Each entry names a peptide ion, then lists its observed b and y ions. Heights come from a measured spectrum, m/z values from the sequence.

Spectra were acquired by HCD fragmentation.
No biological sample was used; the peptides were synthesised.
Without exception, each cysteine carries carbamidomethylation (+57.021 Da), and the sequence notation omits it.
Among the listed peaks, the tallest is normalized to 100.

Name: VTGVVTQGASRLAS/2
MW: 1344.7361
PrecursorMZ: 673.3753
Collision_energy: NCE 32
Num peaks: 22
177.0870 2 y2
201.1234 38 b2
258.1448 54 b3
357.2133 70 b4
395.2143 2 y8^2
445.7382 3 y9^2
446.2722 4 y4
456.2816 10 b5
528.7935 8 b11^2
533.3042 12 y5
557.3293 3 b6
604.3413 10 y6
661.3628 61 y7
685.3879 2 b7
789.4213 34 y8
813.4465 3 b9
890.4690 100 y9
989.5374 73 y10
1056.5796 3 b11
1088.6058 4 y11
1145.6273 24 y12
1246.6750 5 y13

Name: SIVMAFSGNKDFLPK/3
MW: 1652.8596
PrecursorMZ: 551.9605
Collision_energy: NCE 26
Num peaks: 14
147.1128 1 y1
201.1234 28 b2
244.1656 12 y2
300.1918 5 b3
503.2718 2 y9^2
504.3181 3 y4
576.8060 7 y10^2
612.3246 19 y11^2
677.8448 38 y12^2
727.3790 100 y13^2
918.5043 2 y8
1005.5364 3 y9
1152.6047 1 y10
1223.6418 2 y11

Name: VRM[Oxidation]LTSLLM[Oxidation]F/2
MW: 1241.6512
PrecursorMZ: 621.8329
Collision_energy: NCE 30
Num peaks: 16
166.0863 14 y1
256.1768 2 b2
313.1216 100 y2
352.6916 2 b6^2
403.2122 2 b3
409.2336 23 b7^2
426.2057 18 y3
465.7757 21 b8^2
516.2963 9 b4
539.2898 9 y4
617.3439 13 b5
626.3218 2 y5
704.3760 18 b6
817.4600 77 b7
930.5441 94 b8
1077.5795 9 b9

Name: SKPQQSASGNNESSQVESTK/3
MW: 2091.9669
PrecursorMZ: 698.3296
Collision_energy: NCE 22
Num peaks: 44
147.1128 3 y1
216.1343 27 b2
248.1605 4 y2
335.1925 20 y3
346.1847 2 y6^2
389.7007 3 y7^2
433.2167 6 y8^2
441.2456 2 b4
464.2351 21 y4
493.2385 7 b10^2
497.7380 2 y9^2
550.2599 22 b11^2
554.7595 8 y10^2
563.3035 17 y5
569.3042 5 b5
611.7809 3 y11^2
614.7812 60 b12^2
640.2917 5 y12^2
656.3362 3 b6
658.2973 13 b13^2
683.8077 8 y13^2
691.3621 14 y6
701.8133 4 b14^2
719.3262 2 y14^2
727.3734 11 b7
762.8423 4 y15^2
765.8426 7 b15^2
778.3941 39 y7
814.4053 8 b8
815.3768 9 b16^2
826.8715 2 y16^2
865.4261 100 y8
871.4268 10 b9
879.8981 9 b17^2
923.4141 2 b18^2
939.4272 33 y18^2
985.4697 13 b10
994.4688 19 y9
1099.5127 5 b11
1108.5117 7 y10
1228.5553 3 b12
1279.5760 1 y12
1315.5873 1 b13
1366.6080 1 y13

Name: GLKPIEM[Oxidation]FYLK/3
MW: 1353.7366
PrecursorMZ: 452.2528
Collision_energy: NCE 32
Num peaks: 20
147.1128 100 y1
171.1128 37 b2
260.1969 78 y2
285.6679 3 y4^2
299.2078 10 b3
319.6972 3 b6^2
396.2605 25 b4
423.2602 54 y3
480.2490 3 y7^2
509.3446 45 b5
528.7753 31 y8^2
570.3286 67 y4
592.8228 43 y9^2
638.3872 31 b6
717.3640 30 y5
785.4226 8 b7
846.4066 24 y6
932.4910 5 b8
959.4907 14 y7
1056.5435 24 y8

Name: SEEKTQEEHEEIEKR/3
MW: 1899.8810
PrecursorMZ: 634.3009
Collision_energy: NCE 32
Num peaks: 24
175.1190 45 y1
217.0819 82 b2
303.2139 77 y2
346.1245 14 b3
432.2565 14 y3
470.7460 36 y7^2
535.2673 32 y8^2
545.3406 18 y4
549.7385 14 b9^2
599.7886 14 y9^2
614.2598 27 b10^2
663.8179 9 y10^2
674.3832 32 y5
678.7811 23 b11^2
714.3417 100 y11^2
735.3232 14 b12^2
778.3892 64 y12^2
799.8445 9 b13^2
803.4258 41 y6
832.3683 9 b7
842.9105 68 y13^2
940.4847 18 y7
961.4109 50 b8
1198.5698 14 y9

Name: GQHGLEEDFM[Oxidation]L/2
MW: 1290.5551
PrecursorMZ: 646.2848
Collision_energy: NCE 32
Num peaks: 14
132.1019 8 y1
186.0873 4 b2
279.1373 53 y2
323.1462 17 b3
380.1677 13 b4
426.2057 7 y3
433.6856 22 b8^2
507.2198 17 b9^2
580.7375 5 b10^2
622.2944 25 b6
751.3369 19 b7
866.3639 90 b8
1013.4323 100 b9
1160.4677 13 b10

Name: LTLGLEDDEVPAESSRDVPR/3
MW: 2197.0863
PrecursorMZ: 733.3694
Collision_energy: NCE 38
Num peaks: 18
175.1190 37 y1
215.1390 54 b2
272.1717 41 y2
371.2401 89 y3
385.2445 15 b4
408.7198 17 y7^2
486.2671 9 y4
557.2860 100 y10^2
606.8202 51 y11^2
671.3415 84 y12^2
728.8550 71 y13^2
786.3685 54 y14^2
816.4323 4 y7
850.8897 58 y15^2
907.4318 19 y16^2
935.9425 80 y17^2
992.4846 24 y18^2
1113.5647 23 y10

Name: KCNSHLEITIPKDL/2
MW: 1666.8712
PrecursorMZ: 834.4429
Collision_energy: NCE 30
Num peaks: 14
375.2238 12 y3
435.2003 4 b7^2
472.2766 100 y4
491.7424 4 b8^2
542.2662 8 b9^2
585.3607 4 y5
627.2668 7 b5
740.3508 10 b6
768.8956 12 b13^2
770.3954 9 y13^2
869.3934 8 b7
982.4775 10 b8
1083.5251 17 b9
1196.6093 47 b10

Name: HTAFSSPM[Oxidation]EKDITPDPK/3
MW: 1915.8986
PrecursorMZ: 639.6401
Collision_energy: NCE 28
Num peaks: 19
147.1128 5 y1
239.1139 17 b2
244.1656 100 y2
456.2453 3 y4
457.2194 3 b4
557.2930 1 y5
595.2921 2 y10^2
624.2717 6 b11^2
643.8185 4 y11^2
680.8137 7 b12^2
687.3345 1 y12^2
730.8505 2 y13^2
731.3376 11 b13^2
785.4039 6 y7
804.3847 3 y14^2
837.3774 48 b15^2
839.9033 11 y15^2
890.4271 9 y16^2
1004.4142 3 b9